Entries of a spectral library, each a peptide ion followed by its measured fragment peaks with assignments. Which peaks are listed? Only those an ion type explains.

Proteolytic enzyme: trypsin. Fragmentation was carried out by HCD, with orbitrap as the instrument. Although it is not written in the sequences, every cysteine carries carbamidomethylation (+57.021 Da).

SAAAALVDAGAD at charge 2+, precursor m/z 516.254
101.071=33% "AG-CO internal",
129.065=48% "AG internal",
131.081=57% "a2",
134.044=100% "y1",
143.081=12% "AA internal",
159.076=89% "b2",
185.128=12% "AL internal",
187.071=20% "y2-H2O",
200.103=13% "AGA internal",
205.082=55% "y2",
230.113=75% "b3",
244.092=49% "y3-H2O",
262.103=23% "y3",
283.139=32% "b4-H2O",
301.150=34% "b4",
315.128=27% "y4-H2O",
354.175=40% "b5-H2O",
372.187=49% "b5",
467.259=19% "b6-H2O",
485.266=27% "b6"
How sure: 99%